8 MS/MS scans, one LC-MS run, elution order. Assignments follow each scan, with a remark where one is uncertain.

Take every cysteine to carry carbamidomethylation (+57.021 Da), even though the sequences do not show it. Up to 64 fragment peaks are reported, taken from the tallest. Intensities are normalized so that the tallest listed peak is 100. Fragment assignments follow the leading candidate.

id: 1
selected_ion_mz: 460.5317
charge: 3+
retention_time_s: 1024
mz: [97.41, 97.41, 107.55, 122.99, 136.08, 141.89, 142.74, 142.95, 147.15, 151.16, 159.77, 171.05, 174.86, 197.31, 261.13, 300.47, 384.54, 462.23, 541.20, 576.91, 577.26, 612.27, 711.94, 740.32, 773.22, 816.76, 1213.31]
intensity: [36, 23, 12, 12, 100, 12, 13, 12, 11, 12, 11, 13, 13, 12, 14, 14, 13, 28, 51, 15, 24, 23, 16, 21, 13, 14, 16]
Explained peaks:
m/z 136.08: Imm-Y
m/z 462.23: y4
m/z 541.20: b6
m/z 577.26: y5
m/z 740.32: y6
Suggested sequence: HGSDSGVYDTEGR (fairly confident, 90%)

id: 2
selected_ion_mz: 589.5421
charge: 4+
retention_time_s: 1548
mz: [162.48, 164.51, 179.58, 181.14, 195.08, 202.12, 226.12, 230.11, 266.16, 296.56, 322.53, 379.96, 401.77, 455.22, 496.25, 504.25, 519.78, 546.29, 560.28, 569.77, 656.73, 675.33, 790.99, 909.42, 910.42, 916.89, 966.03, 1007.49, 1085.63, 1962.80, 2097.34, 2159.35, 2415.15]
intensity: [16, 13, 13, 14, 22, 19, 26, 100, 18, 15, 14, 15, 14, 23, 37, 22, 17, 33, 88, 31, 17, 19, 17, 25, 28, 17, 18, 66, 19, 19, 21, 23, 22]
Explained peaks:
m/z 202.12: a2
m/z 230.11: b2
m/z 266.16: y2-H2O
m/z 496.25: y4
m/z 504.25: y9²⁺
m/z 569.77: b10²⁺
m/z 910.42: y8
m/z 1007.49: y9
Suggested sequence: TQPGKEHVM[Oxidation]NPLPQATNPDHK (fairly confident, 85%)

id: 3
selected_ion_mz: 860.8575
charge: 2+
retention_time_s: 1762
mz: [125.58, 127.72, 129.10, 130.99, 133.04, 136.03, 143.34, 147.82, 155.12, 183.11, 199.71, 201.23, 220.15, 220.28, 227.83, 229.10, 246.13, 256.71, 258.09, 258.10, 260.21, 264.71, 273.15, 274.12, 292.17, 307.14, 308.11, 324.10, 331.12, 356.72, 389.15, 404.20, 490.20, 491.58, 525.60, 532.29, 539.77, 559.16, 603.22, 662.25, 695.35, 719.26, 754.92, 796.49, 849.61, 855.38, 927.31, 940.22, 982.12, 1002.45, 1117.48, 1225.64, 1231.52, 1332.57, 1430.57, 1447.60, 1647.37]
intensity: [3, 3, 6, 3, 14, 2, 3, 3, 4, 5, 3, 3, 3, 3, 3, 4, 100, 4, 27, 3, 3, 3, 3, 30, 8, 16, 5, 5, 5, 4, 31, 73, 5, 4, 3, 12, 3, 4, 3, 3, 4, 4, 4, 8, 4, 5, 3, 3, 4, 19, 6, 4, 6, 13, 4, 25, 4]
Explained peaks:
m/z 129.10: y1-H2O
m/z 133.04: a1
m/z 246.13: a2
m/z 258.09: internal PC
m/z 274.12: b2
m/z 292.17: internal YK
m/z 307.14: y2
m/z 308.11: internal FC
m/z 324.10: internal CY
m/z 331.12: internal DTN
m/z 389.15: b3
m/z 404.20: y3
m/z 490.20: b4
m/z 532.29: y4
m/z 695.35: y5
m/z 719.26: b6
m/z 855.38: y6
m/z 1002.45: y7
m/z 1117.48: y8
m/z 1231.52: y9
m/z 1332.57: y10
m/z 1430.57: y11-NH3
m/z 1447.60: y11
Suggested sequence: CLDTNDFCYKPCK (confident, 99%)

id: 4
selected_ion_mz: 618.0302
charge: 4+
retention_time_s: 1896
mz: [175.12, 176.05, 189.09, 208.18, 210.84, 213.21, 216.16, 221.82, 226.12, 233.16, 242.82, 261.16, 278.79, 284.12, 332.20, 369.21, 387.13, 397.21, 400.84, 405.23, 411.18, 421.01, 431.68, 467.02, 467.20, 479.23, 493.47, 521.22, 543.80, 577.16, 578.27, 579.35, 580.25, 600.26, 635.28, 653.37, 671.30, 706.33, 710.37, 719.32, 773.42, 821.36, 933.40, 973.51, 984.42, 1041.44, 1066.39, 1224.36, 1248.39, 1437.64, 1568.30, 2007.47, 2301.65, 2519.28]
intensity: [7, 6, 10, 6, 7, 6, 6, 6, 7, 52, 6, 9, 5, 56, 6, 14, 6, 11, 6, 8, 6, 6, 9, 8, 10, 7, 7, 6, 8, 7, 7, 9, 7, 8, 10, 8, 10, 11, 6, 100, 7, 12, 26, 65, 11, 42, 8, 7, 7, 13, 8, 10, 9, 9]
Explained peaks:
m/z 175.12: y1
m/z 189.09: b2
m/z 284.12: internal PAD
m/z 397.21: internal PADL
m/z 411.18: y6²⁺
m/z 431.68: b8²⁺
m/z 467.20: b9²⁺
m/z 521.22: y8²⁺
m/z 600.26: b6-H2O
m/z 635.28: y10²⁺
m/z 706.33: y5
m/z 719.32: y12²⁺
m/z 821.36: y6
m/z 933.40: b9
m/z 984.42: y7
m/z 1041.44: y8
m/z 1437.64: y12
Suggested sequence: TSDAKDPM[Oxidation]AVPADLGYDENCKR (fairly confident, 90%)

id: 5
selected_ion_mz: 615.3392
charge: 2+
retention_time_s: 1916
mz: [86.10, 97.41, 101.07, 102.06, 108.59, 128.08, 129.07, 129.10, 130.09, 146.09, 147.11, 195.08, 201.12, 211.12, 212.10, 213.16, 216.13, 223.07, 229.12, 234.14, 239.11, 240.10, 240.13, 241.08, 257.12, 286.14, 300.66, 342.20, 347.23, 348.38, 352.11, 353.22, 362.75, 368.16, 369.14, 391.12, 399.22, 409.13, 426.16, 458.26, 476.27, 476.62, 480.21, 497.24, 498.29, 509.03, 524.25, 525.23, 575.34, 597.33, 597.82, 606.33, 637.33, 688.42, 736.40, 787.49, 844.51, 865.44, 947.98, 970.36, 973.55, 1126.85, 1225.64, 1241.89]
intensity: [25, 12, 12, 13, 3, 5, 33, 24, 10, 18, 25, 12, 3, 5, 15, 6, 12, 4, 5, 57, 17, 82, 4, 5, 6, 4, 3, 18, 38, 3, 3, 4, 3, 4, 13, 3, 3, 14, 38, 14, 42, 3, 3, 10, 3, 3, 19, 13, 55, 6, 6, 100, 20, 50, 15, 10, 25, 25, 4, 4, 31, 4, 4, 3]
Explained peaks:
m/z 86.10: Imm-L/I
m/z 101.07: a1
m/z 102.06: Imm-E
m/z 129.10: y1-H2O
m/z 130.09: y1-NH3
m/z 147.11: y1
m/z 201.12: internal LS
m/z 213.16: internal VI
m/z 216.13: y2-H2O
m/z 229.12: internal VE
m/z 234.14: y2
m/z 239.11: b2-H2O
m/z 240.10: b2-NH3
m/z 257.12: b2
m/z 286.14: internal EGV
m/z 342.20: internal IVE
m/z 347.23: y3
m/z 368.16: b3-H2O
m/z 369.14: b3-NH3
m/z 399.22: internal EGVI
m/z 426.16: b4-NH3
m/z 458.26: y4-H2O
m/z 476.27: y4
m/z 524.25: b5-H2O
m/z 525.23: b5-NH3
m/z 575.34: y5
m/z 606.33: prec-H2O²⁺
m/z 637.33: b6-H2O
m/z 688.42: y6
m/z 736.40: b7-H2O
m/z 787.49: y7
m/z 844.51: y8
m/z 865.44: b8-H2O
m/z 973.55: y9
Suggested sequence: QQEGVIVELSK (leaning, 70%) / QQEGVIVEISK (doubtful, 25%)
The I/L forms fit the peaks equally well.

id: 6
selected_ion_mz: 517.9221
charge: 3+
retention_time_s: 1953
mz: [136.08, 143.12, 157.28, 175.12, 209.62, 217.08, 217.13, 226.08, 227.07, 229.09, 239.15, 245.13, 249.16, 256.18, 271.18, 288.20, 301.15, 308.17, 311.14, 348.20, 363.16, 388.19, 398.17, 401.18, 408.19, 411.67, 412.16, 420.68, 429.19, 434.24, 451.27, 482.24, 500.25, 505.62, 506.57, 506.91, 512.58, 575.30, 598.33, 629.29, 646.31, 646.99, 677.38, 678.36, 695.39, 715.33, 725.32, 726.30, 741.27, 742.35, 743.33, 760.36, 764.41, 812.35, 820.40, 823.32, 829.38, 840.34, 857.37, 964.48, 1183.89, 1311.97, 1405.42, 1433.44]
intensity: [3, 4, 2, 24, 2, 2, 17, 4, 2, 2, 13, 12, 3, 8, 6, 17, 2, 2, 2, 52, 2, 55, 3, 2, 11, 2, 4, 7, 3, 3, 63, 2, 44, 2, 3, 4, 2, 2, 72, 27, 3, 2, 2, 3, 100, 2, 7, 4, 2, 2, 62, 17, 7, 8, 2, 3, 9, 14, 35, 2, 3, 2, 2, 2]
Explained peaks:
m/z 136.08: Imm-Y
m/z 175.12: y1
m/z 217.13: internal PF-CO
m/z 229.09: internal NN
m/z 239.15: b2-NH3
m/z 245.13: internal PF
m/z 256.18: b2
m/z 271.18: y2-NH3
m/z 288.20: y2
m/z 311.14: internal FY
m/z 348.20: y5²⁺
m/z 363.16: b6-H2O²⁺
m/z 401.18: internal RED
m/z 408.19: internal PFY
m/z 420.68: b7-NH3²⁺
m/z 429.19: b7²⁺
m/z 434.24: y3-NH3
m/z 451.27: y3
m/z 482.24: b4-H2O
m/z 500.25: b4
m/z 598.33: y4
m/z 629.29: b5
m/z 678.36: y5-NH3
m/z 695.39: y5
m/z 715.33: a6
m/z 725.32: b6-H2O
m/z 726.30: b6-NH3
m/z 743.33: b6
m/z 829.38: a7
m/z 840.34: b7-NH3
m/z 857.37: b7
Suggested sequence: VREDENNPFYLR (confident, 99%)

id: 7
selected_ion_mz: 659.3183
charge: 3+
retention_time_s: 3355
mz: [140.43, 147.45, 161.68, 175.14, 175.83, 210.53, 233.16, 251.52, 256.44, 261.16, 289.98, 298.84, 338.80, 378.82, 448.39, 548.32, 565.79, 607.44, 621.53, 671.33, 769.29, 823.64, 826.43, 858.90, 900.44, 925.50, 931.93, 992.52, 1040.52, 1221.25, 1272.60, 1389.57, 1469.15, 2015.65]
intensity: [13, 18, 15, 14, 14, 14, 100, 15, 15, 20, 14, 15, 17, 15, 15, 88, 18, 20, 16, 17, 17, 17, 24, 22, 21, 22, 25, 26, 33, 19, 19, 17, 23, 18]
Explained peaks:
m/z 233.16: a2
m/z 261.16: b2
m/z 548.32: y4
m/z 826.43: y6
m/z 925.50: y7
m/z 931.93: y14²⁺
m/z 1040.52: y8
Suggested sequence: LFM[Oxidation]LDYHDVFMPYIR (fairly confident, 90%)

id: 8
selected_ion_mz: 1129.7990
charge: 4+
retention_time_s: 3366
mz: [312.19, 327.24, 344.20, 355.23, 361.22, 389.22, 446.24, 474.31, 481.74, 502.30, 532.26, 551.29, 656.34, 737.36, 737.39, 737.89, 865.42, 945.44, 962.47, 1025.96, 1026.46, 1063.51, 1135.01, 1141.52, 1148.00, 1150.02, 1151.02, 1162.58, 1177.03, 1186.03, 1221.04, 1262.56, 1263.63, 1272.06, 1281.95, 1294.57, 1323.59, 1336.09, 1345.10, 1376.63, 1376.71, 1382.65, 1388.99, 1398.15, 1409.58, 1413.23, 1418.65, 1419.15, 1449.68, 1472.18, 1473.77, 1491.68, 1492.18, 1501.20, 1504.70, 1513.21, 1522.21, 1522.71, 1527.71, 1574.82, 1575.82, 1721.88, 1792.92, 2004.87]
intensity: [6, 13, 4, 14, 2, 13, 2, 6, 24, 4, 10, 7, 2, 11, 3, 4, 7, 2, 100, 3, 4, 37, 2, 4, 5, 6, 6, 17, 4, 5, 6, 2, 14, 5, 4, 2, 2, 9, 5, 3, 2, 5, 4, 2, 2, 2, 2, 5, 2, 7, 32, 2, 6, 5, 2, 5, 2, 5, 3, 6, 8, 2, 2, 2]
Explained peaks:
m/z 312.19: internal TPL
m/z 327.24: a4
m/z 355.23: b4
m/z 474.31: a5
m/z 481.74: y8²⁺
m/z 502.30: b5
m/z 532.26: y9²⁺
m/z 551.29: y4
m/z 656.34: b7-H2O
m/z 737.36: y6
m/z 737.39: y13²⁺
m/z 737.89: y13²⁺ iso1
m/z 865.42: y7
m/z 945.44: y8-NH3
m/z 962.47: y8
m/z 1063.51: y9
m/z 1162.58: y10
m/z 1263.63: y11
m/z 1376.71: y12
m/z 1398.15: b25²⁺
m/z 1473.77: y13
m/z 1513.21: b27-H2O²⁺
m/z 1522.21: b27²⁺
m/z 1522.71: b27²⁺ iso1
m/z 1574.82: y14
m/z 1575.82: y14 iso1
m/z 1721.88: y15
m/z 1792.92: y16
Suggested sequence: GALIFGDAPNNMQQFHNQDIFHDLAFTPLTVTPQGEYNVR (fairly confident, 90%)

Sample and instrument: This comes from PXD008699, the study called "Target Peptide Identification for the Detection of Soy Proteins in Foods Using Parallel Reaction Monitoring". The sample comes from Glycine max. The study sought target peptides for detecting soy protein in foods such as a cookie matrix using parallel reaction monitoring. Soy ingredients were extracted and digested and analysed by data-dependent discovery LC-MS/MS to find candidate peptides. Sample details: material: seed (soy ingredient); extract: Tris-HCl urea DTT PVPP buffer, tryptic digest. The proteins were cleaved with trypsin. The instrument in this experiment was Q Exactive; ions were fragmented by HCD.